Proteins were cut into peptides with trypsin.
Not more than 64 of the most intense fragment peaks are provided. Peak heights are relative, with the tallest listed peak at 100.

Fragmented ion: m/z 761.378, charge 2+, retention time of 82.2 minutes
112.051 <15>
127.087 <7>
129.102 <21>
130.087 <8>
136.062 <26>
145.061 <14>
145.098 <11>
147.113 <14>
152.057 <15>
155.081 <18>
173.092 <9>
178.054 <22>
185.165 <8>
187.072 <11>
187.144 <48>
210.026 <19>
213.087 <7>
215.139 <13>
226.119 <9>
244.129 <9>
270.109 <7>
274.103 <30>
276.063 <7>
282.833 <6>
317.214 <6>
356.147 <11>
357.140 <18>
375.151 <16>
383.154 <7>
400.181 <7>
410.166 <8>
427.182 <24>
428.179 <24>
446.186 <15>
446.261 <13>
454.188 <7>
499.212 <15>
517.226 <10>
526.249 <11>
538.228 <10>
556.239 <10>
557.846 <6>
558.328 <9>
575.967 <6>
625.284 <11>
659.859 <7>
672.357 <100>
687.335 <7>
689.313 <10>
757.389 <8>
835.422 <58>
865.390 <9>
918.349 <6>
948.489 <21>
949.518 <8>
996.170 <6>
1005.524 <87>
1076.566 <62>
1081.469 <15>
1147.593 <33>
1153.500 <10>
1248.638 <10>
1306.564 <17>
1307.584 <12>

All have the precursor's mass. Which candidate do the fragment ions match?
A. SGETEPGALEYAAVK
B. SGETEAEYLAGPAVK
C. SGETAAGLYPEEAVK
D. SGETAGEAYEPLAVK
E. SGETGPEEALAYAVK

The answer is C.

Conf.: 99%
Ions assigned: [(129.102, "y1-H2O"), (130.087, "y1-NH3"), (145.061, "b2"), (145.098, "int(TA-CO)"), (147.113, "y1"), (155.081, "int(TA-H2O)"), (173.092, "int(TA)"), (187.072, "int(GE)"), (226.119, "int(TAA-H2O)"), (244.129, "int(TAA)"), (274.103, "b3"), (317.214, "y3"), (356.147, "int(PEE)"), (357.140, "b4-H2O"), (375.151, "b4"), (427.182, "int(PEEA)"), (428.179, "b5-H2O"), (446.186, "b5"), (446.261, "y4"), (499.212, "b6-H2O"), (517.226, "b6"), (526.249, "int(PEEAV)"), (556.239, "b7-H2O"), (672.357, "y6"), (687.335, "b8"), (835.422, "y7"), (1005.524, "y9"), (1076.566, "y10"), (1147.593, "y11"), (1248.638, "y12")]